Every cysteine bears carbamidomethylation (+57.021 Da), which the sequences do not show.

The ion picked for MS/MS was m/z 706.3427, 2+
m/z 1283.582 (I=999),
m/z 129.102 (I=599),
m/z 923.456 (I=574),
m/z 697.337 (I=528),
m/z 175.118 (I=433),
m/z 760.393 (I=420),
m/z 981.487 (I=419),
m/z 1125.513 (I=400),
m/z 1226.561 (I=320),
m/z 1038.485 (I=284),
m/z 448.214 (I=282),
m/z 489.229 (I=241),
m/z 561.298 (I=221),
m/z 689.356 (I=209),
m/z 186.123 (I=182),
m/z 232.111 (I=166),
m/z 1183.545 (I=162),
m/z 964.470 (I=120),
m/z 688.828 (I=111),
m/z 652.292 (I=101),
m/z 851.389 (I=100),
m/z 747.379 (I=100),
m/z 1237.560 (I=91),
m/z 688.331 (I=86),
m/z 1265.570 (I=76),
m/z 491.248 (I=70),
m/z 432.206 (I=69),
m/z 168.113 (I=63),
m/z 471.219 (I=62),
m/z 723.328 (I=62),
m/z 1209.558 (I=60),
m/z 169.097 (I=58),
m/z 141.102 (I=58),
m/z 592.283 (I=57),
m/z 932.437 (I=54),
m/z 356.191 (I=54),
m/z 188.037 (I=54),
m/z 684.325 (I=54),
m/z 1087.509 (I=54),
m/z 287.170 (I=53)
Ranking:
  KGTSDYAQISADR, confident
Formula: C58H94N18O23 | Calculated mass: 1410.6739 Da | Error: -2.2 ppm | Share of listed intensity explained: 73% | Backbone bonds with an ion: 10 of 12 | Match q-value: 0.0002
Peak labels: 175.118 [y1 +R], 448.214 [y4 +SAD], 561.298 [y5 +I], 689.356 [y6 +Q], 760.393 [y7 +A], 923.456 [y8 +Y], 1038.485 [y9 +D], 1125.513 [y10 +S], 1226.561 [y11 +T], 1283.582 [y12 +G], 186.123 [b2 +KG], 287.170 [b3 +T], 489.229 [b5 +SD], 652.292 [b6 +Y], 723.328 [b7 +A], 851.389 [b8 +Q], 964.470 [b9 +I], 1237.560 [b12 +SAD], 1265.570 [y12-18], 168.113 [b2-18], 169.097 [b2-17], 356.191 [b4-18], 471.219 [b5-18], 697.337 [prec-18^2]

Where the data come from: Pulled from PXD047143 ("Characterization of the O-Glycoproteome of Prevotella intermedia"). Material from Prevotella intermedia ATCC 25611 = DSM 20706 was analysed. Sample details: strain: ATCC 25611. Enzymatic digestion was performed using trypsin. MS/MS acquired on Orbitrap Fusion Lumos.